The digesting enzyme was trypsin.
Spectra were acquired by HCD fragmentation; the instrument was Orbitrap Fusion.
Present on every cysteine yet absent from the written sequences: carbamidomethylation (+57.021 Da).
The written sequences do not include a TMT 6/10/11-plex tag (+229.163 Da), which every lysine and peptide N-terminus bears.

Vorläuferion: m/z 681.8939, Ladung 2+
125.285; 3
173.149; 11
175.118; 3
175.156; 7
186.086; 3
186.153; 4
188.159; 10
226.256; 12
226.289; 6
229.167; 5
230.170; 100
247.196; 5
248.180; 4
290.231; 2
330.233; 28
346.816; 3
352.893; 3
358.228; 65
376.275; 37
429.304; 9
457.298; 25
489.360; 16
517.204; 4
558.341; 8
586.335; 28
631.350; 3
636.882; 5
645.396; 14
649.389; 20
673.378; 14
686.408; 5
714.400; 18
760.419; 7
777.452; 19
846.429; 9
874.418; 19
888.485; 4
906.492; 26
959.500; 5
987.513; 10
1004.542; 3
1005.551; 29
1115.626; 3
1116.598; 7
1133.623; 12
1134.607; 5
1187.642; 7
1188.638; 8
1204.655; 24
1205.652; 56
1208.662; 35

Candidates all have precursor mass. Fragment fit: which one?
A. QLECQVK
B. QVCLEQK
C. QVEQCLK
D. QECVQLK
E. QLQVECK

Chosen: C (QVEQCLK). The b and y ions that match come to 4 for A, 6 for B, 12 for C, 6 for D and 4 for E.

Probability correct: 99%
Peaks accounted for: 230.170 (whole tag); 330.233 (a1); 358.228 (b1); 376.275 (y1); 429.304 (a2); 457.298 (b2); 489.360 (y2); 517.204 (int VEQC); 558.341 (a3); 586.335 (b3); 649.389 (y3); 673.378 (prec-NH3(2+)); 686.408 (a4); 714.400 (b4); 760.419 (y4-NH3); 777.452 (y4); 846.429 (a5); 874.418 (b5); 888.485 (y5-H2O); 906.492 (y5); 987.513 (b6); 1005.551 (y6)